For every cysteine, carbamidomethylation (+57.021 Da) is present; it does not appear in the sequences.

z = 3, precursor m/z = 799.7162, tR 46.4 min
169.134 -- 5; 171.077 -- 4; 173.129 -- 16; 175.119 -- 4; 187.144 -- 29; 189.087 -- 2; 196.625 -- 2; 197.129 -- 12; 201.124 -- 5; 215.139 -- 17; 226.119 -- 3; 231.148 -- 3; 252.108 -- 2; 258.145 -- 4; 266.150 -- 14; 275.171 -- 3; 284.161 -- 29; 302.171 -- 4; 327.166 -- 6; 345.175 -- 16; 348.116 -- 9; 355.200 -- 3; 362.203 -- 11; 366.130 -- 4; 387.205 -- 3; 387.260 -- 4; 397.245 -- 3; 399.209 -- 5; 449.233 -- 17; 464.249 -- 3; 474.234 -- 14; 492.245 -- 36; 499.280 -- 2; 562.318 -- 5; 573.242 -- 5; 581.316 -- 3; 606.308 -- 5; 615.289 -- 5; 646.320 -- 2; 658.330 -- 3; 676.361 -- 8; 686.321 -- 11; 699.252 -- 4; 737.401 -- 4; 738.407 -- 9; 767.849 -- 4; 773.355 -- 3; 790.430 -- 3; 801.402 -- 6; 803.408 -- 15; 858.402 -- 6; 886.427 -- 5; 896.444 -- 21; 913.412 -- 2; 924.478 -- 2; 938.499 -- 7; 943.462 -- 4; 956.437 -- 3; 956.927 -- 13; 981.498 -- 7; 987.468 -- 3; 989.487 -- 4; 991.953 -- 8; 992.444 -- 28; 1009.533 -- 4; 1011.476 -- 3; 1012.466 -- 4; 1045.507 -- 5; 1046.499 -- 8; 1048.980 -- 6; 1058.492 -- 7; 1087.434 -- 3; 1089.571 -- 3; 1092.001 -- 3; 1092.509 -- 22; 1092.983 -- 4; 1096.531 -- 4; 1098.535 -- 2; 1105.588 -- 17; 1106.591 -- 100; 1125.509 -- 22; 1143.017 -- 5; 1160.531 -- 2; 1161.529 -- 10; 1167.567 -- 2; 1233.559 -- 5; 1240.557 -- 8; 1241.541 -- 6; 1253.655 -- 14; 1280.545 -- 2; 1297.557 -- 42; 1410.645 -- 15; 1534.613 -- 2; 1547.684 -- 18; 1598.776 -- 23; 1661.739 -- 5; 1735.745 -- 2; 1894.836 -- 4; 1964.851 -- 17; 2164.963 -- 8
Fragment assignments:
* 1297.557 = y12
* 284.161 = b3-18
* 187.144 = a2
* 1125.509 = y10
* 896.444 = y8
* 1547.684 = y14
* 215.139 = b2
* 1964.851 = y18-18
* 449.233 = y4
* 345.175 = y3-17
* 1410.645 = y13
* 197.129 = b2-18
* 362.203 = y3
* 676.361 = y6
* 2164.963 = y20-18
* 1240.557 = y11
* 991.953 = y18(2+)
* 1661.739 = y15
* 562.318 = y5
* 1894.836 = y17-17
* 302.171 = b3
* 258.145 = y2-17
* 397.245 = b4-18
* 1011.476 = y9
* 1092.001 = y20(2+)
* 956.437 = y17(2+)
* 275.171 = y2
* 1280.545 = y12-17
Top candidate: LTSIASYNHLGN[Deamidated]NDGYNLSSQK, probability 95%; alternatively LTSIASYNHLGNN[Deamidated]DGYNLSSQK, probability 5%
The site of the modification is ambiguous.
Molecular formula: C102H157N29O38 | Theoretical neutral mass: 2396.1244 Da | Precursor error: +1.0 ppm | Bonds covered: 17 of 21 | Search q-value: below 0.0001 | Species: Sordaria macrospora

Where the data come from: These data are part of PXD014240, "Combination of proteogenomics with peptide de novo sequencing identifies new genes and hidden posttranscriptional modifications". This sample is of Sordaria macrospora origin. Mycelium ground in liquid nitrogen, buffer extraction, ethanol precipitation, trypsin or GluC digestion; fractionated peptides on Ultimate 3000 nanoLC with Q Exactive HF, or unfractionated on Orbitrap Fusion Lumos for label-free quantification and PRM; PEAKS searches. Recorded for this sample: strain: R19027 (wild type); genotype: wild type; genome: PRJNA391581; material: mycelium; time: 7 days; medium: BMM liquid medium; method: trypsin digestion, pH 8. Protease for the digest: trypsin.